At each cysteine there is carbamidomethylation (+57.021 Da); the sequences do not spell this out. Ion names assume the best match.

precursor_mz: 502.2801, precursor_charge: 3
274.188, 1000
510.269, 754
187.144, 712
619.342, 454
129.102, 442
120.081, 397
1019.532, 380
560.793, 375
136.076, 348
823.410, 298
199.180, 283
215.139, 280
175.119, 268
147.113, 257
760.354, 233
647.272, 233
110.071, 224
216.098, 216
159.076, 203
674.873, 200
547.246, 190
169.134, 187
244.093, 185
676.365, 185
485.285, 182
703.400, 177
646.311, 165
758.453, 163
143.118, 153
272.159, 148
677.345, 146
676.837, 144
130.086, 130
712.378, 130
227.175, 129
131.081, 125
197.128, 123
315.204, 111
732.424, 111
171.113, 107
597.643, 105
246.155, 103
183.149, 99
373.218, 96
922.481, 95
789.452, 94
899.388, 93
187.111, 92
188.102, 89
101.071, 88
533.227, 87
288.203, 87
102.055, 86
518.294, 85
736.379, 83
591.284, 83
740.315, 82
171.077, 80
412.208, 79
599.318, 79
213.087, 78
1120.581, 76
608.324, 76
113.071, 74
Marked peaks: 110.071 imm(H); 120.081 imm(F); 129.102 y1-18; 130.086 y1-17; 131.081 a2; 147.113 y1; 159.076 b2; 272.159 b3; 412.208 y7^2; 510.269 y9^2; 560.793 y10^2; 599.318 y5; 608.324 y11-18^2; 736.379 y6; 823.410 y7; 922.481 y8; 1019.532 y9; 1120.581 y10
Peptide call: TGIITPVSHSAFFK [good]
Modifications: none
Chemical formula: C71H109N17O19
Precursor mass error: +6.6 ppm
Cleavages seen: 9 of 13
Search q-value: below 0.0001
Neutral mass: 1503.818 Da

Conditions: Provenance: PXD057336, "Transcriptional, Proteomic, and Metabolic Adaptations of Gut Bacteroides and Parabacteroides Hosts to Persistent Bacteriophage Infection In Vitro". The proteins underwent trypsin digestion. The fragmentation method was HCD, and the measurements were made on Orbitrap Exploris 480.